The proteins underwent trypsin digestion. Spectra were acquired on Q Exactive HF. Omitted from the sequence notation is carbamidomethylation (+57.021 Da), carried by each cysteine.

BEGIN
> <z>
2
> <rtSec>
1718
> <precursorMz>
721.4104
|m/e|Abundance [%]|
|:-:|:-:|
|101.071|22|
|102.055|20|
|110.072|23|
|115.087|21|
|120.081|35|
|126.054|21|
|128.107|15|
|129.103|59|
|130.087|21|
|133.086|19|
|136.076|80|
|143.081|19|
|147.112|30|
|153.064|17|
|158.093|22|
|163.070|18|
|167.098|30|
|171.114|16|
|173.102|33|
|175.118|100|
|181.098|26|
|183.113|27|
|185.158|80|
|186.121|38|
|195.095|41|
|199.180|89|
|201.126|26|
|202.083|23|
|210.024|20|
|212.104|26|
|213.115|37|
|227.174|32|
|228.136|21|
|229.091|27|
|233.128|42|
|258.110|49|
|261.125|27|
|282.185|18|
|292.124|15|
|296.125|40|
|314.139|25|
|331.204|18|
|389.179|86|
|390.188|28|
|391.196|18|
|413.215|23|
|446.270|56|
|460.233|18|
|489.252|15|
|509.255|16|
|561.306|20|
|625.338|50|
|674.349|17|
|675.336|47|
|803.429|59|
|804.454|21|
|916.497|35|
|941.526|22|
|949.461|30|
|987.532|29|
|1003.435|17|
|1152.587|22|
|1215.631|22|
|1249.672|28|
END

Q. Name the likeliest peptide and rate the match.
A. LINNAIKNDLASR
Probability correct: 99%

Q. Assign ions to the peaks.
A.
- 175.118: y1
- 446.270: y4
- 561.306: y5
- 675.336: y6
- 803.429: y7
- 1215.631: y11
- 227.174: b2
- 158.093: y1-NH3
- 1249.672: b12-H2O
- 625.338: b12-H2O 2+
- 199.180: a2
- 413.215: internal INNA

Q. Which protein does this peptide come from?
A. AP-2 complex subunit alpha-1 (Ap2a1, P17426), residues 111 to 123 (other genes whose proteins hold it: 1).

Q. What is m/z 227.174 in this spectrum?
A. The signal at m/z 227.174 is annotated b2: the first 2 residues (LI), charge 1+.

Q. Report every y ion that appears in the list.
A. y1, y4, y5, y6, y7 and y11.